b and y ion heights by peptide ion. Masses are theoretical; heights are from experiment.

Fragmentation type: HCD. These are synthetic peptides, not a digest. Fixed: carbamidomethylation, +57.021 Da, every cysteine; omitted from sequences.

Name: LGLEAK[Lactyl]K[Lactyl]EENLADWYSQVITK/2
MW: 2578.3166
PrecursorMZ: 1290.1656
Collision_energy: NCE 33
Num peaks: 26
147.113 56 y1
171.113 45 b2
248.160 98 y2
284.197 34 b3
361.245 100 y3
413.239 31 b4
460.313 67 y4
484.277 34 b5
588.372 29 y5
675.404 95 y6
684.393 41 b6
838.467 71 y7
884.509 23 b7
1024.546 65 y8
1060.513 12 b17^2
1139.573 57 y9
1142.594 28 b9
1210.610 72 y10
1256.637 18 b10
1323.694 17 y11
1369.721 23 b11
1437.737 25 y12
1555.785 16 b13
1566.780 29 y13
1695.822 32 y14
1895.938 15 y15

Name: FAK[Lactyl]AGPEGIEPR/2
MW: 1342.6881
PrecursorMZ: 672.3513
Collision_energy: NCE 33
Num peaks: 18
175.119 16 y1
219.113 6 b2
272.172 34 y2
399.211 2 y7^2
401.214 10 y3
419.229 59 b3
427.722 1 y8^2
490.266 5 b4
514.298 2 y4
547.287 2 b5
563.299 3 y10^2
571.320 19 y5
700.362 4 y6
797.415 37 y7
854.437 100 y8
925.474 94 y9
1125.590 16 y10
1196.627 3 y11

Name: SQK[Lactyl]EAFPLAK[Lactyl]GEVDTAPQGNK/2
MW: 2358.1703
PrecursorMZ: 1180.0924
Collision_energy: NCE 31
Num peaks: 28
147.113 4 y1
216.098 9 b2
261.156 3 y2
318.177 7 y3
416.214 18 b3
543.289 30 y5
545.257 18 b4
614.326 6 y6
616.294 29 b5
715.373 6 y7
750.389 3 y14^2
763.362 18 b6
830.400 14 y8
872.449 100 y16^2
873.433 9 b15^2
929.469 5 y9
973.499 5 b8
1044.536 5 b9
1058.511 9 y10
1107.040 2 b20^2
1115.533 22 y11
1315.649 15 y12
1386.686 6 y13
1499.770 2 y14
1596.823 36 y15
1743.891 13 y16
1814.928 5 y17
1943.971 1 y18

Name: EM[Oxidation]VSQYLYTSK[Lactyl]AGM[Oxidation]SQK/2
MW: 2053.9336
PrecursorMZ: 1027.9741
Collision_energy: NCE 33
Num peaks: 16
147.113 12 y1
277.085 99 b2
362.203 27 y3
376.154 33 b3
509.239 25 y4
566.260 68 y5
591.244 8 b5
637.297 67 y6
754.308 23 b6
837.413 30 y7
924.445 53 y8
1025.493 71 y9
1188.557 100 y10
1301.641 56 y11
1464.704 44 y12
1679.795 13 y14

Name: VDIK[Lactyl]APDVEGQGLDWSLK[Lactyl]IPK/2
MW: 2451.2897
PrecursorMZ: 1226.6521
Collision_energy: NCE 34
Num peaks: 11
147.113 18 y1
244.166 100 y2
328.187 12 b3
357.250 12 y3
528.303 25 b4
557.366 15 y4
599.340 26 b5
757.482 17 y6
943.561 14 y7
1228.694 17 y10
1853.964 26 y16

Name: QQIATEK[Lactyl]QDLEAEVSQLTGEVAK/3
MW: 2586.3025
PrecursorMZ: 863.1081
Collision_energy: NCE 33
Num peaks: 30
147.113 23 y1
218.150 32 y2
257.124 23 b2
317.218 31 y3
370.208 22 b3
423.240 18 y8^2
436.230 6 b7^2
441.246 16 b4
446.261 13 y4
503.282 50 y5
542.293 11 b5
557.772 16 b9^2
604.330 67 y6
614.314 6 b10^2
671.336 25 b6
678.836 6 b11^2
717.414 49 y7
845.473 21 y8
871.452 28 b7
932.505 100 y9
999.511 8 b8
1031.573 45 y10
1114.537 39 b9
1160.616 32 y11
1227.622 6 b10
1231.653 38 y12
1356.664 4 b11
1360.695 16 y13
1473.780 4 y14
1556.744 3 b13

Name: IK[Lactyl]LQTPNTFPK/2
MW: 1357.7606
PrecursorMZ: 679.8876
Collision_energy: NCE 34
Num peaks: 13
147.113 12 y1
244.166 24 y2
314.207 68 b2
391.234 7 y3
427.292 11 b3
492.282 4 y4
623.346 2 y10^2
656.398 2 b5
703.377 29 y6
804.425 18 y7
932.484 18 y8
1045.568 100 y9
1245.684 4 y10

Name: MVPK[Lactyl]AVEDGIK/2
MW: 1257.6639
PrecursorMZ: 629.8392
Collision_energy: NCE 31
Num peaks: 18
147.113 8 y1
231.116 13 b2
260.197 1 y2
317.218 8 y3
328.169 1 b3
330.682 1 y6^2
432.245 4 y4
466.258 3 y8^2
514.785 100 y9^2
561.288 3 y5
564.319 1 y10^2
660.356 3 y6
731.393 12 y7
931.509 7 y8
942.460 1 b8
999.482 1 b9
1028.562 34 y9
1127.631 1 y10

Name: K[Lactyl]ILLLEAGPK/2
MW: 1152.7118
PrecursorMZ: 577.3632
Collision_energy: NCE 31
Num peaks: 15
147.113 20 y1
244.166 16 y2
301.187 16 y3
314.207 32 b2
372.224 31 y4
420.763 4 y8^2
427.292 22 b3
501.267 14 y5
540.376 7 b4
614.351 28 y6
653.460 1 b5
727.435 37 y7
782.502 1 b6
840.519 100 y8
953.603 20 y9